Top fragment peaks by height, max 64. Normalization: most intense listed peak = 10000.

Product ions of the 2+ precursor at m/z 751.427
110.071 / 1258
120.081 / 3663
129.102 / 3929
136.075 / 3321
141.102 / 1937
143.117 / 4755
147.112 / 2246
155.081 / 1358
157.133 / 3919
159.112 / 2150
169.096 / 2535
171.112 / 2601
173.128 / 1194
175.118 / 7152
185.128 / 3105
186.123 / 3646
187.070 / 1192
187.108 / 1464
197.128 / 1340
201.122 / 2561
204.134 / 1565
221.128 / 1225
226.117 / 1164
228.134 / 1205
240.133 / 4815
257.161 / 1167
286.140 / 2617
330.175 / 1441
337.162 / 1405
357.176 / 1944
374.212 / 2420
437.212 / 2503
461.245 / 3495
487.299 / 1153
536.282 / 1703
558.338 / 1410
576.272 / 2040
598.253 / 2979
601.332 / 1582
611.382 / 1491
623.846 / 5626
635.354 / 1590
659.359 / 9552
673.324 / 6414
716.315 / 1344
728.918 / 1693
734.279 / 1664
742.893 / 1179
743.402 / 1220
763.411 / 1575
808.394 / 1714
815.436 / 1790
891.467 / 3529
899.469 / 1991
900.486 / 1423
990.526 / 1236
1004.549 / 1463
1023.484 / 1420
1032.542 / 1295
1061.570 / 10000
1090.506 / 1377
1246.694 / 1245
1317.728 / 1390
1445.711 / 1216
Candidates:
  AIAK[+57.0215]GIQQVVFDR 0.65
  ALAK[+57.0215]GIQQVVFDR 0.25
These differ only by I and L, which have the same mass.
Measured neutral mass: 1500.839 Da
Matched peaks under the best match:
120.081,imm(F)
157.133,a2
175.118,y1
185.128,b2
437.212,y3
536.282,y4
611.382,b6
623.846,y10++
635.354,y5
659.359,y11++
763.411,y6
891.467,y7
1004.549,y8
1061.570,y9
1246.694,y10
1317.728,y11

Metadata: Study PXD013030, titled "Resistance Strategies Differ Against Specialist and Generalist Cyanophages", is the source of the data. Sample details: organism: Synechococcus; treatment: cyanophage infection. Digestion: trypsin. The peptide ions were fragmented by HCD; the mass spectrometer was Q Exactive.